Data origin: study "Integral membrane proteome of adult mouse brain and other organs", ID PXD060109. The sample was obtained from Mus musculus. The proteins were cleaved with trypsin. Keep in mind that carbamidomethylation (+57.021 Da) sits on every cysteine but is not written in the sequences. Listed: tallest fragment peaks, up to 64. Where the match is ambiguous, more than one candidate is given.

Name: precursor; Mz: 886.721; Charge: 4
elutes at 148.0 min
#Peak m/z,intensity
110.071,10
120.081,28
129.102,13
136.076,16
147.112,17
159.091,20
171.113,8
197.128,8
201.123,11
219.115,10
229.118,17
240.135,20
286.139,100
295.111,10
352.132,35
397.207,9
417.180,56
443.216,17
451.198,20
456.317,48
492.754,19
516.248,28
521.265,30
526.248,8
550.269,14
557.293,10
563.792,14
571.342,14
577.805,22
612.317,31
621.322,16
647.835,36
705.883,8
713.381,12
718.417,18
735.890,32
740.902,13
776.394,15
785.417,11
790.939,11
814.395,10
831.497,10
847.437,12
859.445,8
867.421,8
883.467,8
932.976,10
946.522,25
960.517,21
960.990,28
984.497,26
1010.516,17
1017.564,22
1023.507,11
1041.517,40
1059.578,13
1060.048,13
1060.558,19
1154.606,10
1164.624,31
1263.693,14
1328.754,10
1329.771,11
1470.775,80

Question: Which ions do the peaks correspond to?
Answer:
y1 +K: 147.112
y3 +SY: 397.207
y4 +E: 526.248
y6 +HL: 776.394
y7 +A: 847.437
y8 +L: 960.517
y9 +V: 1059.578
y13: 1470.775
y13++: 735.890
y14++ +V: 785.417
y17++ +GFM(+15.99): 960.990
y18++ +V: 1010.516
y19++ +V: 1060.048
b6: 557.293
b8 +EQ: 814.395
b10 +AV: 984.497
b11 +G: 1041.517
b12 +I: 1154.606
y1-H2O: 129.102
y5-H2O: 621.322
b9-H2O: 867.421
b11-H2O: 1023.507
a2: 171.113
internal PTS: 286.139
internal GFM(+15.99): 352.132
internal VGFM(+15.99): 451.198
imm H: 110.071
imm F: 120.081
imm Y: 136.076
imm W: 159.091
y19++ isotope: 1060.558

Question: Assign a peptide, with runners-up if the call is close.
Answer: TPTSAVEQAVGISAIVVGFM(+15.99)VPAGWVLAHLESYK
Match confidence: 0.98